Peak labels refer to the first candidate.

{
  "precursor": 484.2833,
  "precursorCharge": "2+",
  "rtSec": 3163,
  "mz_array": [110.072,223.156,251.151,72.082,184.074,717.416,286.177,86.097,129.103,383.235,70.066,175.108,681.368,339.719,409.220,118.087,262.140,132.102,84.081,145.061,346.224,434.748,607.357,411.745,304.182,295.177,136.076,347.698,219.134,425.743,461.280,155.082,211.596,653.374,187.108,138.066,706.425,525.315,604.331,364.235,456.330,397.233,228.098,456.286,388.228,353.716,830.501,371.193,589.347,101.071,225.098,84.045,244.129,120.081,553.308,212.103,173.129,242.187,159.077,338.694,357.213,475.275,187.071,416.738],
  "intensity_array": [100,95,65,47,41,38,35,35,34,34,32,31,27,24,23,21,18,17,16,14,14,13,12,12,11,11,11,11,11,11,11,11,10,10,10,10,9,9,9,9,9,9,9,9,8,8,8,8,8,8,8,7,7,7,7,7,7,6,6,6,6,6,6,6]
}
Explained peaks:
- 118.087: y1+
- 175.108: y2+
- 262.140: y3+
- 604.331: y6+
- 717.416: y7+
- 830.501: y8+
- 251.151: b2+
- 364.235: b3+
- 607.357: b5+
- 304.182: b5++
- 706.425: b6+
- 353.716: b6++
- 397.233: b7++
- 425.743: b8++
- 244.129: y3-H2O+
- 346.224: b3-H2O+
- 589.347: b5-H2O+
- 295.177: b5-H2O++
- 388.228: b7-H2O++
- 416.738: b8-H2O++
- 223.156: a2+
- 475.275: p-H2O++
- 145.061: int(SG)
- 187.108: int(VS)
- 242.187: int(LK)
- 357.213: int(LKD)
- 72.082: Imm-V
- 84.081: Imm-K-NH3
- 86.097: Imm-L/I
- 110.072: Imm-H
Putative IDs:
  HILKDVSGV (very high)
Modifications: none; Molecular formula: C43H74N12O13; Cleavages seen: 7 of 8; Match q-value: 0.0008; Protein match: Mitochondrial genome maintenance exonuclease 1 (MGME1, Q9BQP7); Neutral mass: 966.552 Da; Stretches of unproven order: K4-D5

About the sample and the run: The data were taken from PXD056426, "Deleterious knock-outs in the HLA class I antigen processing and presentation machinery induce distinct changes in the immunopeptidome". Source organism: Homo sapiens. Sample details: strain: HAP1; material: cultured cells; extract: HLA class I immunopeptides (W6/32 immunoprecipitation). No protease digestion was performed before the peptides were measured. Acquisition details: instrument Q Exactive HF, fragmentation HCD.